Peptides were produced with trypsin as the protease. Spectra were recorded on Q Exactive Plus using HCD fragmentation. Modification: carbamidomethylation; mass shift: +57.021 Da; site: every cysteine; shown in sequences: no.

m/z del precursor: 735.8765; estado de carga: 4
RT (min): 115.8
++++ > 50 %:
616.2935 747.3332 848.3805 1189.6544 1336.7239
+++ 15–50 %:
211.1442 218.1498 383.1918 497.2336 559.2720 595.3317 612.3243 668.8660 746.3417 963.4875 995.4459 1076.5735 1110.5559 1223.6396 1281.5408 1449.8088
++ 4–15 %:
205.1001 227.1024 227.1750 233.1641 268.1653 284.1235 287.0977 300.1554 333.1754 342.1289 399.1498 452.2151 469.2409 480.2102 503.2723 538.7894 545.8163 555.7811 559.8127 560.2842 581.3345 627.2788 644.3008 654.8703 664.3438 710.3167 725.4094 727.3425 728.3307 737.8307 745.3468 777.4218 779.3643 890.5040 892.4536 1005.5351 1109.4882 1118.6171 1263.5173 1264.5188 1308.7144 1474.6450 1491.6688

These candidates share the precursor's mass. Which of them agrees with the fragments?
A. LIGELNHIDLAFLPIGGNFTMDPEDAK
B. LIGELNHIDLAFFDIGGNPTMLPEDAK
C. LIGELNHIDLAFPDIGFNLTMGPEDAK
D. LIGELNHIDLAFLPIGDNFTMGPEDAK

D, sequence LIGELNHIDLAFLPIGDNFTMGPEDAK. b and y ions with a match: 19 for A, 14 for B, 17 for C and 24 for D.

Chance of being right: 99%
Peak annotations: 211.1442 -> int LP | 218.1498 -> y2 | 227.1024 -> int PE | 227.1750 -> b2 | 268.1653 -> int PIG | 284.1235 -> int GPE | 287.0977 -> int GDN | 300.1554 -> int IGE | 333.1754 -> y3 | 342.1289 -> int PED | 383.1918 -> int PIGD | 399.1498 -> int GPED | 497.2336 -> int PIGDN | 503.2723 -> b9++ | 559.2720 -> y5 | 559.8127 -> b10++ | 595.3317 -> b11++ | 616.2935 -> y6 | 644.3008 -> int PIGDNF | 668.8660 -> b12++ | 725.4094 -> b13++ | 737.8307 -> y14-NH3++ | 746.3417 -> y14++ | 747.3332 -> y7 | 777.4218 -> b7 | 848.3805 -> y8 | 890.5040 -> b8 | 995.4459 -> y9 | 1005.5351 -> b9 | 1109.4882 -> y10 | 1118.6171 -> b10 | 1189.6544 -> b11 | 1264.5188 -> y12-NH3 | 1281.5408 -> y12 | 1336.7239 -> b12 | 1449.8088 -> b13 | 1474.6450 -> y14-NH3 | 1491.6688 -> y14